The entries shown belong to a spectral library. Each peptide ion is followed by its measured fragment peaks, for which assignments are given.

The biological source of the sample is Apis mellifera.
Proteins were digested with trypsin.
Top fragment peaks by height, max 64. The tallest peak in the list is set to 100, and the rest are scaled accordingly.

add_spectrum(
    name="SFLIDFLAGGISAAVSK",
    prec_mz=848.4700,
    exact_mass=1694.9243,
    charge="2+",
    productMz=[72.084, 86.099, 129.101, 151.747, 157.127, 169.106, 199.106, 233.162, 234.144, 235.107, 236.104, 314.212, 329.178, 342.206, 348.193, 369.189, 377.176, 384.251, 404.261, 416.236, 442.292, 445.222, 447.226, 461.277, 462.290, 463.276, 469.196, 489.238, 497.311, 504.317, 507.300, 516.249, 530.289, 531.264, 558.271, 562.318, 583.272, 599.365, 630.284, 638.655, 645.371, 660.335, 678.345, 705.371, 723.386, 773.354, 777.431, 789.435, 808.490, 816.424, 893.492, 973.581, 988.230, 1120.620, 1122.929, 1196.489, 1235.630],
    height=[32, 21, 98, 67, 35, 19, 43, 22, 75, 100, 8, 15, 30, 25, 89, 48, 6, 37, 16, 35, 31, 22, 5, 26, 36, 8, 14, 12, 29, 34, 12, 9, 8, 21, 20, 27, 16, 9, 17, 28, 28, 16, 24, 13, 25, 10, 8, 5, 9, 22, 36, 28, 8, 17, 22, 24, 57],
    label=["", "immonium L/I", "y1-H2O", "", "", "", "", "", "y2", "b2", "", "", "internal GISA", "internal LID", "b3", "", "", "", "y4", "", "", "", "internal DFLA", "b4", "", "", "", "", "", "", "", "", "", "", "b5-H2O", "y6", "", "", "", "", "", "", "", "b6-H2O", "b6", "", "", "y9", "", "", "", "y11", "", "y12", "", "", "y13"]
)
Match probability: 99%